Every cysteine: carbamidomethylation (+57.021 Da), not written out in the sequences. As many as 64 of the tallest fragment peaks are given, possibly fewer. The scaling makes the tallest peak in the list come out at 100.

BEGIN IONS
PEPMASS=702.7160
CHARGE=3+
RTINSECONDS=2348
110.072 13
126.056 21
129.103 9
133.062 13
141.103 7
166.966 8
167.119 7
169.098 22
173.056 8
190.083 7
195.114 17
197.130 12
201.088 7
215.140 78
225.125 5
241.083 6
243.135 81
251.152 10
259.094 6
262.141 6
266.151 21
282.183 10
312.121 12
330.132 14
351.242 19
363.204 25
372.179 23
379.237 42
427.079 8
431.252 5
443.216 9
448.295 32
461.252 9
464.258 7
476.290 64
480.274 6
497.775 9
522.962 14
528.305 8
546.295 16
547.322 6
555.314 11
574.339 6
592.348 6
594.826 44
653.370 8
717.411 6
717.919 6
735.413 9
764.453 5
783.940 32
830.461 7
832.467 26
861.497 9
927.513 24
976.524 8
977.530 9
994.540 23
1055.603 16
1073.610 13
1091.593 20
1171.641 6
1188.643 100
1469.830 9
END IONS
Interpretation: LEEAPPPALPPPPRPVADKD (highly likely, 90%)
PTMs: none; Molecular formula: C96H152N24O29; Intensity explained: 70%; Bond coverage: 9 of 19; Protein's organism: Homo sapiens
Matched peaks:
262.141 y(2)
994.540 y(9)
497.775 y(9)²⁺
1091.593 y(10)
546.295 y(10)²⁺
1188.643 y(11)
594.826 y(11)²⁺
1469.830 y(14)
735.413 y(14)²⁺
783.940 y(15)²⁺
832.467 y(16)²⁺
243.135 b(2)
372.179 b(3)
443.216 b(4)
976.524 y(9)-H2O
225.125 b(2)-H2O
215.140 a(2)
141.103 int AP-CO
167.119 int PP-CO
169.098 int AP
195.114 int PP
197.130 int PV
201.088 int EA
241.083 int EE-H2O
259.094 int EE
266.151 int APP
282.183 int PAL
312.121 int EEA-H2O
330.132 int EEA
363.204 int APPP
379.237 int PPAL
476.290 int PPPAL
977.530 y(9)-H2O M+1

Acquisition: Source organism: Homo sapiens. Fragmentation = HCD.